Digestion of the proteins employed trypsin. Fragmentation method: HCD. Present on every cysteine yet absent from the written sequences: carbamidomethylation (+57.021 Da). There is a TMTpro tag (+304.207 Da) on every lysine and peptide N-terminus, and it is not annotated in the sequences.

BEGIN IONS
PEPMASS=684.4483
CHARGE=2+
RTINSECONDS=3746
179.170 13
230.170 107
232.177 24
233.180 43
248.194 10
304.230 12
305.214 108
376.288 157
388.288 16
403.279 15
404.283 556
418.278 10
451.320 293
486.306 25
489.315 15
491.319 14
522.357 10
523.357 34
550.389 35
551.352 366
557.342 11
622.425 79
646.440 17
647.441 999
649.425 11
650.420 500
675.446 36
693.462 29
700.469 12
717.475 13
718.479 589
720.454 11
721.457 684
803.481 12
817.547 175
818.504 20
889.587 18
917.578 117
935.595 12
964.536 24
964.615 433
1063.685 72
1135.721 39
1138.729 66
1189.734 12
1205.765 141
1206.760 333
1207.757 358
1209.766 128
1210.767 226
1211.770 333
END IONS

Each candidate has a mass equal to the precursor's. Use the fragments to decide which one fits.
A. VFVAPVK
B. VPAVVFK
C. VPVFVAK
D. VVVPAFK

Option: A; peptide: VFVAPVK.

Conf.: 0.99
Identified fragments: 451.320 (y1) | 550.389 (y2) | 647.441 (y3) | 718.479 (y4) | 817.547 (y5) | 964.615 (y6) | 404.283 (b1) | 551.352 (b2) | 650.420 (b3) | 721.457 (b4) | 818.504 (b5) | 917.578 (b6) | 700.469 (y4-H2O) | 376.288 (a1) | 523.357 (a2) | 622.425 (a3) | 693.462 (a4) | 889.587 (a6) | 675.446 (precursor-H2O^2+) | 305.214 (cleaved tag)